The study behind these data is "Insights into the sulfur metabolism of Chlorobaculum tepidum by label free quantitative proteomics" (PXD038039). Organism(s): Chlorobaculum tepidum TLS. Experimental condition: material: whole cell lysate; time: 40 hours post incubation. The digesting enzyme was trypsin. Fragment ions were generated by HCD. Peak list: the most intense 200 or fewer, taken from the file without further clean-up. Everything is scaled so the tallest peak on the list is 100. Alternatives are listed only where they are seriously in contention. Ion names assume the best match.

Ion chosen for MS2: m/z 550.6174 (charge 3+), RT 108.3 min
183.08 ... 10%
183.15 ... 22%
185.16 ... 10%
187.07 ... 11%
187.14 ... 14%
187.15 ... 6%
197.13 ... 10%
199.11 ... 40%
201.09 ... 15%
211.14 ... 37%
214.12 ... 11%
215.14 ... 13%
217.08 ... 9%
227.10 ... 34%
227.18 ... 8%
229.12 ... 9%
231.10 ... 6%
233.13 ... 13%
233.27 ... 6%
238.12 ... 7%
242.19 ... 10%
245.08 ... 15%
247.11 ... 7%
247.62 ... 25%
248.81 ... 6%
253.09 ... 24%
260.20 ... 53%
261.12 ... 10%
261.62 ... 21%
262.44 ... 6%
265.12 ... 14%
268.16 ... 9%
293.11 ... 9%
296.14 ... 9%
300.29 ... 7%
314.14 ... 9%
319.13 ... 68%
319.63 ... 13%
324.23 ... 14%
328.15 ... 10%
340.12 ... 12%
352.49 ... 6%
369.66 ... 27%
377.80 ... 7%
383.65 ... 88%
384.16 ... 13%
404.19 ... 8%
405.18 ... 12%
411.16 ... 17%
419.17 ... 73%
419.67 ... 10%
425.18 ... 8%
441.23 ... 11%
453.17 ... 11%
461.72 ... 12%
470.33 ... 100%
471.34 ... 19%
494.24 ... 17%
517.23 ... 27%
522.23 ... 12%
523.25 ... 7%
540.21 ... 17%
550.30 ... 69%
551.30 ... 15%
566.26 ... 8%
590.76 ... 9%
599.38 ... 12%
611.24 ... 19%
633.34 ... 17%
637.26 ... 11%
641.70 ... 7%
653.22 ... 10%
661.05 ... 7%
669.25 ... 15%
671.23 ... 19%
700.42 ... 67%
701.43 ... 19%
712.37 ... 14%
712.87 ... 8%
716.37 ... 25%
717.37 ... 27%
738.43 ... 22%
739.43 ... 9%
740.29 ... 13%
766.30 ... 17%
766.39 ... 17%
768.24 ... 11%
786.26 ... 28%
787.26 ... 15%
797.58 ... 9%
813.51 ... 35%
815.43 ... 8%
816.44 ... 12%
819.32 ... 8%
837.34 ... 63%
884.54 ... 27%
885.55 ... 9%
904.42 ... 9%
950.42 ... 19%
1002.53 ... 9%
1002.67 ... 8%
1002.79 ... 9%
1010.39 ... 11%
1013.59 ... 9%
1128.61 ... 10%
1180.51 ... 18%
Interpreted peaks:
mz,ion
260.20,y2+
187.14,y3++
470.33,y4+
599.38,y5+
700.42,y6+
813.51,y7+
884.54,y8+
1013.59,y9+
1128.61,y10+
633.34,y11++
712.37,y13++
227.10,b2+
314.14,b3+
522.23,b5+
261.62,b5++
637.26,b6+
319.13,b6++
766.30,b7+
383.65,b7++
837.34,b8+
419.17,b8++
950.42,b9+
1180.51,b11+
590.76,b11++
242.19,y2-H2O+
819.32,b8-H2O+
517.23,b10-H2O++
199.11,a2+
494.24,a5+
183.08,internal-EA-H2O
183.15,internal-PL-CO
197.13,internal-IT-H2O
201.09,internal-EA
211.14,internal-PL
215.14,internal-IT
217.08,internal-ES
227.18,internal-LL
231.10,internal-TE
245.08,internal-DE
253.09,internal-HD
296.14,internal-SAH
324.23,internal-PLL
328.15,internal-TEP
411.16,internal-SAHD
425.18,internal-ESAH
441.23,internal-ITEP
453.17,internal-AHDE
319.63,b6++ iso1
384.16,b7++ iso1
419.67,b8++ iso1
471.34,y4+ iso1
701.43,y6+ iso1
712.87,y13++ iso1
885.55,y8+ iso1
Best hit: PESAHDEAITEPLLK
Confidence in the match: very high
Molecular formula: C72H116N18O26; Backbone bonds with an ion: 12 of 14; Species: Chlorobaculum tepidum; Neutral mass: 1648.830 Da; Stretches of unproven order: P1-E2, L14-K15